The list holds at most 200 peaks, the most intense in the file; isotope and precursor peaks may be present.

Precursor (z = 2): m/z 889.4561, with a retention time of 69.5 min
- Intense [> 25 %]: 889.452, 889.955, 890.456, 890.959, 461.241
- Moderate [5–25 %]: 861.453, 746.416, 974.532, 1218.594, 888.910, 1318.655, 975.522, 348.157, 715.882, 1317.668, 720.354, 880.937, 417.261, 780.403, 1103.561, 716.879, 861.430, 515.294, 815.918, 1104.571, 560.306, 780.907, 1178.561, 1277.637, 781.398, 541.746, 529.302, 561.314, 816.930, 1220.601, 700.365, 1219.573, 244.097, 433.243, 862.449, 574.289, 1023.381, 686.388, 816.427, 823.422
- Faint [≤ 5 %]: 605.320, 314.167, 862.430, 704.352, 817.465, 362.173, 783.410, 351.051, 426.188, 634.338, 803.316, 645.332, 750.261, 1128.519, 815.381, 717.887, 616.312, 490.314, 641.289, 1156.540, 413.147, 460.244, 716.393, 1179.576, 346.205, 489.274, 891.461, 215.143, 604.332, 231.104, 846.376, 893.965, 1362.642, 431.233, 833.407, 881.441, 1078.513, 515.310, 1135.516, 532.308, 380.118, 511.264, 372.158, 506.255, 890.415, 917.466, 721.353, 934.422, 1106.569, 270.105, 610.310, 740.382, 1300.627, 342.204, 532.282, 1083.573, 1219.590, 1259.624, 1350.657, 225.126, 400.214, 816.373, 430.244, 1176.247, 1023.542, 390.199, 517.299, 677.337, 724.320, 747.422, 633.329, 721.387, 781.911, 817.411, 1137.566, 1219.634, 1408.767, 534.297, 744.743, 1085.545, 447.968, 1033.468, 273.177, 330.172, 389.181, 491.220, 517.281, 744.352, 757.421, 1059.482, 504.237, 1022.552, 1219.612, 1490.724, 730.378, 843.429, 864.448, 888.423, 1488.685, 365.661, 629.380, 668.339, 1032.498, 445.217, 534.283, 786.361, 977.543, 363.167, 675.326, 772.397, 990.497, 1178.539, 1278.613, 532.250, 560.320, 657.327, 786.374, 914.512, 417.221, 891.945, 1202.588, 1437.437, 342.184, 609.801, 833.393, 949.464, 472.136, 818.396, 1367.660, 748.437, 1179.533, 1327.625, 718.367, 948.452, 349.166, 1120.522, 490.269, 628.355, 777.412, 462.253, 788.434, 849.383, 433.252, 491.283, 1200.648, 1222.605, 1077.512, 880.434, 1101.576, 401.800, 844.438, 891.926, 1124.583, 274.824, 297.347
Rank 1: FAELVDELDLTDKNR [near certain, 99%]
Chemical formula: C77H124N20O28
Calculated mass: 1776.8894 Da
Error: +4.6 ppm
Bonds covered: 12 of 14
From protein: Disheveled-associated activator of morphogenesis 2 (DAAM2, Q86T65)
Residues: 52-66
Taxon: Homo sapiens
Neutral mass: 1776.898 Da
Residues whose order the peaks leave open: K13-R15
Peak assignments:
y3: 417.261
y4: 532.282
y5: 633.329
y6: 746.416
y7: 861.453
y7²⁺: 431.233
y8: 974.532
y9: 1103.561
y10: 1218.594
y10²⁺: 609.801
y11: 1317.668
y12²⁺: 715.882
y13²⁺: 780.403
y14²⁺: 815.918
b3: 348.157
b4: 461.241
b5: 560.306
b6: 675.326
b8: 917.466
b9: 1032.498
y5-NH3: 616.312
y7-H2O: 843.429
y9-H2O: 1085.545
y11-NH3: 1300.627
b6-H2O: 657.327
b7-H2O: 786.374
a4: 433.243
prec-H2O²⁺: 880.434
prec-NH3²⁺: 880.937
prec²⁺: 889.452
ELV internal: 342.204
b5+i: 561.314
y6+i: 747.422
y13²⁺+i: 780.907
y14²⁺+i: 816.427
y14²⁺+2i: 816.930
y7-H2O+i: 844.438
prec-NH3²⁺+i: 881.441
prec²⁺+i: 889.955
prec²⁺+2i: 890.456
prec²⁺+3i: 890.959
y9+i: 1104.571
y10+i: 1219.590

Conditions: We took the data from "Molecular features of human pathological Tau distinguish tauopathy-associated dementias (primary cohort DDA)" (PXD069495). Source organism: Homo sapiens. The sample: material: cerebral cortex; clinical group: Alzheimer disease; extract: sarkosyl-insoluble fraction. The peptides result from digestion with trypsin. Acquisition instrument: timsTOF Pro.